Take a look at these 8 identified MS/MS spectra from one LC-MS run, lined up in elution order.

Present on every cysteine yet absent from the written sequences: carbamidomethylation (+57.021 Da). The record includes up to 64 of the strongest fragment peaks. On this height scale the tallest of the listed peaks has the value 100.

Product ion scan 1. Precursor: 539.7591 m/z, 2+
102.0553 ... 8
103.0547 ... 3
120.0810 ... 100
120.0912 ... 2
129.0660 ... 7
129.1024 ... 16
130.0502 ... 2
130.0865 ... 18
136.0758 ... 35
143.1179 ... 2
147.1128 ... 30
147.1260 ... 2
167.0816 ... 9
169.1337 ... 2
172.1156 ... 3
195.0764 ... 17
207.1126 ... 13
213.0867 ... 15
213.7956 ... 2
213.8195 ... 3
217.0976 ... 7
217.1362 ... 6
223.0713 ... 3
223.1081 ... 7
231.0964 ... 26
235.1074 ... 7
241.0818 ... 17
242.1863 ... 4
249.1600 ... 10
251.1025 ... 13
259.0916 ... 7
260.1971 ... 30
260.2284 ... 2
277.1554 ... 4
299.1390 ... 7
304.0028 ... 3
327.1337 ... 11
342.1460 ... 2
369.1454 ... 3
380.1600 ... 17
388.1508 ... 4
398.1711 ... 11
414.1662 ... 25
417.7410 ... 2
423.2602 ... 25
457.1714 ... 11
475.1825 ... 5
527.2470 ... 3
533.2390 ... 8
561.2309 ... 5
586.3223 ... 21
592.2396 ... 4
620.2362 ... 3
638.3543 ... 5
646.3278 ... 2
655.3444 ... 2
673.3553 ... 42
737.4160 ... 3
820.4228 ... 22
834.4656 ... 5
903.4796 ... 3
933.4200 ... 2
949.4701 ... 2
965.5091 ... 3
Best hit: EEFSYYIK [0.99]
Source protein: 2-isopropylmalate synthase (leuA, A0AAI8MPV0); Measured neutral mass: 1077.504 Da
Annotation:
102.06,a1
120.08,immonium F
129.10,y1-H2O
130.09,y1-NH3
136.08,immonium Y
147.11,y1
207.11,int FS-CO
217.10,int FS-H2O
223.11,int SY-CO
231.10,a2
235.11,int FS
241.08,b2-H2O
242.19,y2-H2O
249.16,int YI-CO
251.10,int SY
259.09,b2
260.20,y2
277.16,int YI
299.14,int YY-CO
327.13,int YY
380.16,int FSY-H2O
388.15,b3-H2O
398.17,int FSY
414.17,int SYY
423.26,y3
475.18,b4-H2O
527.25,int SYYI
561.23,int FSYY
586.32,y4
655.34,y5-H2O
673.36,y5
820.42,y6
949.47,y7

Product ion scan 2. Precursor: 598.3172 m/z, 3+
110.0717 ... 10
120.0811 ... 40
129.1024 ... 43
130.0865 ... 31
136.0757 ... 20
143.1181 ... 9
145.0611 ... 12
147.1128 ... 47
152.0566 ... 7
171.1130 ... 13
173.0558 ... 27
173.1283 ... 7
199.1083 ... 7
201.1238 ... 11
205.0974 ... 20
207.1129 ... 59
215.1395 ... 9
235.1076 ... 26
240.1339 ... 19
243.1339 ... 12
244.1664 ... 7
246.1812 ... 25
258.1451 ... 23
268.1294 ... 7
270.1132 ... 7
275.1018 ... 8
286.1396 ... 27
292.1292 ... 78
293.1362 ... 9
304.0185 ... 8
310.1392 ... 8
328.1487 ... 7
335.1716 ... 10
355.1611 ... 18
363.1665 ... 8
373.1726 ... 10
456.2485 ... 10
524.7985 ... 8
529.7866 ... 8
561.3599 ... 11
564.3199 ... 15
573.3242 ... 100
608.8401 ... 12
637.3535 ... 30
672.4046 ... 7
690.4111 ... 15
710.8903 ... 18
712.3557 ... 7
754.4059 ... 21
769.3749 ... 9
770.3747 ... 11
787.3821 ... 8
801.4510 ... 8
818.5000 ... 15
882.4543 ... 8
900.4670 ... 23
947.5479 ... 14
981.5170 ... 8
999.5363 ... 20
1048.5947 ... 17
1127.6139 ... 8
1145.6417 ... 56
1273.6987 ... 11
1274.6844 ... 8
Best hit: DGLSFGAPTEKETTLVK [0.99]
Source protein: Glutamate-1-semialdehyde 2,1-aminomutase (hemL, A0AAI8MPN9); Measured neutral mass: 1791.930 Da
Annotation:
120.08,immonium F
129.10,y1-H2O
130.09,y1-NH3
143.12,int GL-CO
145.06,a2
147.11,y1
171.11,int GL
173.06,b2
173.13,int LS-CO
199.11,int PT
201.12,int LS
205.10,int FG
207.11,int SF-CO
215.14,int TL
235.11,int SF
246.18,y2
258.15,a3
268.13,b3-H2O
286.14,b3
292.13,int SFG
310.14,int PTE-H2O
328.15,int PTE
355.16,b4-H2O
363.17,int SFGA
373.17,b4
456.25,int PTEK
524.80,y9++
561.36,y5
564.32,y10-H2O++
573.32,y10++
608.84,y11++
637.35,y12++
690.41,y6
710.89,y13++
754.41,y14++
818.50,y7
947.55,y8
1048.59,y9
1145.64,y10
1273.70,y12

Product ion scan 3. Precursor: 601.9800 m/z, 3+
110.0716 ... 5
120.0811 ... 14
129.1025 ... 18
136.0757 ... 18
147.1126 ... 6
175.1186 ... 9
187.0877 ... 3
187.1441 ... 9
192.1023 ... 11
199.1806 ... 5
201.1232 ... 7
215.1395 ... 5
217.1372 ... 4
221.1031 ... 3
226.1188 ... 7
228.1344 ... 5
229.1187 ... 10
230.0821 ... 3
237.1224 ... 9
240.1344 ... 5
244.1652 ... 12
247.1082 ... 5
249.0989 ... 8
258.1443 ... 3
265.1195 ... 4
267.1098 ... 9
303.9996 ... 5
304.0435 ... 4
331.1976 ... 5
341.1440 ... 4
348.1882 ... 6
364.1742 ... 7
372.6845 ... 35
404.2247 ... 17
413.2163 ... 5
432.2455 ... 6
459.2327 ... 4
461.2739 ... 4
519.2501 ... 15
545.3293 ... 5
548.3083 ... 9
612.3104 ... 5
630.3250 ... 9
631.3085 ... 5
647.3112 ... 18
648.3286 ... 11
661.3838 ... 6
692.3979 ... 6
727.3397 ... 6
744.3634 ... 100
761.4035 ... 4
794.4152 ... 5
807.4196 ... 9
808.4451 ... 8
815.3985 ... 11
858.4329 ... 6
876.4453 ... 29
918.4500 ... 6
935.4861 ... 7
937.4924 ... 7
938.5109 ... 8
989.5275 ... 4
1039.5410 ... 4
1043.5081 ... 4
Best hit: EKGFSVIDLAPQDTQR [0.99]
Source protein: Ribose-5-phosphate isomerase B (rpiB, A0AAI8MLS2); Measured neutral mass: 1802.918 Da
Annotation:
120.08,immonium F
175.12,y1
201.12,int ID-CO
226.12,int PQ
229.12,int ID
240.13,b2-H2O
258.14,b2
341.14,int PQD
364.17,y6-NH3++
372.68,y6++
404.22,y3
519.25,y4
630.33,b6-H2O
631.31,b6-NH3
647.31,y5
648.33,b6
727.34,y6-NH3
744.36,y6
815.40,y7
858.43,b8-H2O
876.45,b8
989.53,b9
1043.51,y9
Probably co-isolated: YTEFLSLGGSK, 2+, precursor 601.31. Ions: y1 147.11, b2 265.12, y4 348.19, y5 461.27, y7 661.38, y9 937.49

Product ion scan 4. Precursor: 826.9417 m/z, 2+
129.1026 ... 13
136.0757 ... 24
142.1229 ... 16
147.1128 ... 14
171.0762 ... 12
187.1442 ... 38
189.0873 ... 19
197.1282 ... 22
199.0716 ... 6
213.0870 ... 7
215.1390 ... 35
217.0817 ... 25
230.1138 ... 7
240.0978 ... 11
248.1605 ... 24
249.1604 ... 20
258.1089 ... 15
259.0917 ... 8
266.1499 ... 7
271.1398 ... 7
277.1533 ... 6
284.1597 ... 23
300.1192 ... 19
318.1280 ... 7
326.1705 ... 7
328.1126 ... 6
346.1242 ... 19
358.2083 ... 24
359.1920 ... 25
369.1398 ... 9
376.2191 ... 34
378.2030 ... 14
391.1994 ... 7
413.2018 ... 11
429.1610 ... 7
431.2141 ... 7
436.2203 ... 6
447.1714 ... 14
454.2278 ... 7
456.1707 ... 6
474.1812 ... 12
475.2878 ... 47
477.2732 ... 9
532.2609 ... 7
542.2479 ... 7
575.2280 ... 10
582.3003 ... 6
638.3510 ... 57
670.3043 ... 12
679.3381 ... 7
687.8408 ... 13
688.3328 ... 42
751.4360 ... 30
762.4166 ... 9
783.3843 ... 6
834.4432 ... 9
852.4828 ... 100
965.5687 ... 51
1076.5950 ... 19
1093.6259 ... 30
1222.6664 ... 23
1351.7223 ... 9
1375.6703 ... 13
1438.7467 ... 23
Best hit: ITSEEQITLYVQTK [0.99]
Source protein: DNA gyrase subunit B (gyrB, A0AAI8QI99); Measured neutral mass: 1651.869 Da
Annotation:
129.10,y1-H2O
136.08,immonium Y
147.11,y1
171.08,int TS-H2O
187.14,a2
189.09,int TS
197.13,b2-H2O
199.07,int SE-H2O
215.14,b2
217.08,int SE
230.11,int QT
240.10,int EQ-H2O
248.16,y2
249.16,int LY-CO
258.11,int EQ
259.09,int EE
277.15,int LY
284.16,b3-H2O
300.12,int TSE-H2O
318.13,int TSE
328.11,int SEE-H2O
346.12,int SEE
358.21,y3-H2O
359.19,y3-NH3
376.22,y3
378.20,int TLY
391.20,int YVQ
413.20,b4-H2O
431.21,b4
447.17,int TSEE
474.18,int SEEQ
475.29,y4
477.27,int TLYV
542.25,b5-H2O
638.35,y5
670.30,b6-H2O
751.44,y6
783.38,b7-H2O
852.48,y7
965.57,y8
1076.60,y9-NH3
1093.63,y9
1222.67,y10
1351.72,y11
1438.75,y12

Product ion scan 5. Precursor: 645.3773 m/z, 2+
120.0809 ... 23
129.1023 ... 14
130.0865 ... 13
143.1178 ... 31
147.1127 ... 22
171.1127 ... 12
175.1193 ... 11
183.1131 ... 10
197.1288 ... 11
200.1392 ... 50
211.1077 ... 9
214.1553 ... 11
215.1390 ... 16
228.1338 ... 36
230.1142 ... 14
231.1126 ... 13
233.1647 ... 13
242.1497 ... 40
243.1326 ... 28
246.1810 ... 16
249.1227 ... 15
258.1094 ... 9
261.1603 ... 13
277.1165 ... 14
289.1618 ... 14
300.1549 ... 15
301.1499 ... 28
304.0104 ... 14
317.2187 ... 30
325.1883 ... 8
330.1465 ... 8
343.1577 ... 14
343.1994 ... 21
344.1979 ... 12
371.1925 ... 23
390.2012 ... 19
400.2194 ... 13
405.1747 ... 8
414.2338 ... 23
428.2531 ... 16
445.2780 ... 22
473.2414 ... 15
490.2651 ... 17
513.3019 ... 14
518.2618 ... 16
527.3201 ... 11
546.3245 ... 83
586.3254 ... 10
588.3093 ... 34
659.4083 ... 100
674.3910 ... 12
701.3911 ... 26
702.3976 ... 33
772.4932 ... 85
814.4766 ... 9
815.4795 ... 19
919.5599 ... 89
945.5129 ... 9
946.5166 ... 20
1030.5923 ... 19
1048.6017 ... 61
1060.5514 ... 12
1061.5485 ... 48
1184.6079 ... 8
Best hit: AGIEFILTQAVK [0.99]
Measured neutral mass: 1288.740 Da
Annotation:
120.08,immonium F
129.10,y1-H2O
130.09,y1-NH3
143.12,int GI-CO
147.11,y1
171.11,int GI
197.13,int LT-H2O
214.16,a3
215.14,int LT
230.11,int TQ
233.16,int FI-CO
242.15,b3
243.13,int IE
246.18,y2
249.12,int EF-CO
261.16,int FI
277.12,int EF
300.15,int GIE
301.15,int TQA
317.22,y3
343.20,a4
371.19,b4
390.20,int IEF
400.22,int TQAV
414.23,int LTQA
428.25,y4-NH3
445.28,y4
490.27,a5
518.26,b5
546.32,y5
659.41,y6
772.49,y7
919.56,y8
1030.59,y9-H2O
1048.60,y9

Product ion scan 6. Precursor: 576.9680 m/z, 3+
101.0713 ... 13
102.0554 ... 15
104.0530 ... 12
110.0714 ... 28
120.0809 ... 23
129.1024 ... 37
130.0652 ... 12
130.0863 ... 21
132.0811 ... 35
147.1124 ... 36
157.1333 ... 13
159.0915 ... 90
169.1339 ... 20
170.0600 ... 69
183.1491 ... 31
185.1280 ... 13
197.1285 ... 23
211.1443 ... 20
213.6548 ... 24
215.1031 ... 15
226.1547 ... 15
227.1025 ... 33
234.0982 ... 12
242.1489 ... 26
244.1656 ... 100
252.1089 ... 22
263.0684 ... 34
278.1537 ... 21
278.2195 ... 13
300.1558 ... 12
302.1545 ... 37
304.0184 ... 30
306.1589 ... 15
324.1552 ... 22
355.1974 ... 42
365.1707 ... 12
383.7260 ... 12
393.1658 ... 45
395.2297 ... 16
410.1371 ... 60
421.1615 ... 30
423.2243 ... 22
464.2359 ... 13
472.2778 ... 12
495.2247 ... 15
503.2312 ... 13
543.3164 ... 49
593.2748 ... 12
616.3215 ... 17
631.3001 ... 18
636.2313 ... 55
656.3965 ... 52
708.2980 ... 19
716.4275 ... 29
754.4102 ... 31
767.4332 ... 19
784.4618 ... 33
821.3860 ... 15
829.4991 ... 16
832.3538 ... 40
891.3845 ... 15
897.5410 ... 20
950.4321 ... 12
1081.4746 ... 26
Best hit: M(ox)DFPEPVIQIAVEPK [0.99]
Source protein: Elongation factor G (fusA, A0AAI8MNR2); Measured neutral mass: 1727.882 Da
Annotation:
101.07,immonium Q
102.06,immonium E
104.05,immonium M
120.08,immonium F
129.10,y1-H2O
130.09,y1-NH3
147.11,y1
226.15,y2-H2O
244.17,y2
263.07,b2
300.16,int AVE
324.16,int PEP
355.20,y3-H2O
383.73,y7-H2O++
410.14,b3
423.22,int PEPV
472.28,y4
543.32,y5
636.23,b5
656.40,y6
767.43,y7-NH3
784.46,y7
832.35,b7
897.54,y8
Probably co-isolated: WGGHPLMELDEWMK, 3+, precursor 576.93. Ions: y2 278.15, y3 464.24, y4 593.27, y5 708.30, y6 821.39, y7 950.43, y8 1081.47

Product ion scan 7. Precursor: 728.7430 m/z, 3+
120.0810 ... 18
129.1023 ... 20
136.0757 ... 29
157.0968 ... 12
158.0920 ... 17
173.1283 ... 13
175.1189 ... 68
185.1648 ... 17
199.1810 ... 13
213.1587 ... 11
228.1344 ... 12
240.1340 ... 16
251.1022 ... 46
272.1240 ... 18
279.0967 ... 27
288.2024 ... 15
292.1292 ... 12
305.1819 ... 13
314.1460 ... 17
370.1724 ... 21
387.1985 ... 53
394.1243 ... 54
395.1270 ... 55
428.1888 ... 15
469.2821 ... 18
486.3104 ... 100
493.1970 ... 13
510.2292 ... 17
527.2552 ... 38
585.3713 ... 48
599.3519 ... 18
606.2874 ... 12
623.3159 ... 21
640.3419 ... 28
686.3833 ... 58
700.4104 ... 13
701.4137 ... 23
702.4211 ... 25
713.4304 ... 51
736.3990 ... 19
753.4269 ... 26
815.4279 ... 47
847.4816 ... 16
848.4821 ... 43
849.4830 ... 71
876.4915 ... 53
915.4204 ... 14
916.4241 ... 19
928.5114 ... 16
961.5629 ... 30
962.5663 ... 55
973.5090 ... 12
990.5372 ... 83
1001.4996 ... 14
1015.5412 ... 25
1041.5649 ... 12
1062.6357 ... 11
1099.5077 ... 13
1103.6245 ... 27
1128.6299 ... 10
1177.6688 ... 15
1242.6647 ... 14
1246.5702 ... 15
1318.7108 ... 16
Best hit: NAQNVIILGSAINYQVPTLR [0.99]
Source protein: NADH dehydrogenase subunit G (nuoG, A0AAI8MLV2); Measured neutral mass: 2183.207 Da
Annotation:
136.08,immonium Y
158.09,a2
175.12,y1
185.16,int VI-CO
213.16,int VI
228.13,int IN
288.20,y2
292.13,int YQ
314.15,b3
428.19,b4
469.28,y4-NH3
510.23,b5-NH3
527.26,b5
585.37,y5
623.32,b6-NH3
640.34,b6
713.43,y6
736.40,b7-NH3
753.43,b7
849.48,b8-NH3
876.49,y7
973.51,y8-NH3
990.54,y8
1103.62,y9
1318.71,y12

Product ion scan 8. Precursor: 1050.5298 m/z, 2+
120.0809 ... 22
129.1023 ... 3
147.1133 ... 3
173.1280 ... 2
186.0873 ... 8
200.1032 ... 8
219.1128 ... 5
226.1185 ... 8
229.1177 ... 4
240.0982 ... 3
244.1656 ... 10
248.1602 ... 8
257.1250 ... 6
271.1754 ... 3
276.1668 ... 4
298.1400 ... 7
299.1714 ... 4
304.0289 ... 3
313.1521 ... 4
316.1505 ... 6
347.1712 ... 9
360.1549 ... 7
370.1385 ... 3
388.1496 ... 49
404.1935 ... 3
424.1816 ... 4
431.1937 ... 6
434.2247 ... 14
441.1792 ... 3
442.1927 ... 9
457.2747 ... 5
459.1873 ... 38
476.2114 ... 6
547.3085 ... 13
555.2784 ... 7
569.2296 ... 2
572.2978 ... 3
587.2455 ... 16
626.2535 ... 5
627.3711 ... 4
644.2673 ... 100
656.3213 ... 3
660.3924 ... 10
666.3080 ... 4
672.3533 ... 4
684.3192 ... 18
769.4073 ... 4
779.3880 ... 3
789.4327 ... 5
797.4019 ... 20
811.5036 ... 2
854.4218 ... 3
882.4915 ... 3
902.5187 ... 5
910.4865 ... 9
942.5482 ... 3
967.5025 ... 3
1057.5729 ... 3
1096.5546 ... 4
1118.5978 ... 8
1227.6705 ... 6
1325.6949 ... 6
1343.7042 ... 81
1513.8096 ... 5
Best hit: (pyro)-QEFAQGIPQSELEIIGETK [0.99]
Source protein: DNA gyrase subunit B (gyrB, A0AAI8QI99); Measured neutral mass: 2099.045 Da
Annotation:
120.08,immonium F
129.10,y1-H2O
147.11,y1
186.09,int QG
200.10,int AQ
219.11,int FA
226.12,int PQ
248.16,y2
257.13,int AQG
299.17,int QGI
313.15,int PQS
347.17,int FAQ
360.15,a3
370.14,b3-H2O
388.15,b3
404.19,int FAQG
431.19,a4
434.22,y4
441.18,b4-H2O
442.19,int PQSE
459.19,b4
476.21,int EFAQ
547.31,y5
555.28,int PQSEL
569.23,b5-H2O
587.25,b5
626.25,b6-H2O
644.27,b6
660.39,y6
672.35,y12++
684.32,int PQSELE
789.43,y7
902.52,y8
1118.60,y10
1325.69,y12-H2O
1343.70,y12
1513.81,y14
Probably co-isolated: IDSISTGSLGLDMALGIGGVPK, 2+, precursor 1051.06. Ions: b2 229.12, y2 244.17, b3 316.15, y5 457.27, y9 811.50, y10 942.55, y11 1057.57, y13 1227.67

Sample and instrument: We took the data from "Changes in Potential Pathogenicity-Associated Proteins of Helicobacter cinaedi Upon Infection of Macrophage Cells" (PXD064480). Species: Helicobacter cinaedi CCUG 18818 = ATCC BAA-847. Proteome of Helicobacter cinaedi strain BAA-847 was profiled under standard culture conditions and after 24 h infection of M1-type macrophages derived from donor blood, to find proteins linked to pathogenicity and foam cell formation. Sample details: strain: ATCC BAA-847. Digestion protease: trypsin. Source instrument: Q Exactive HF.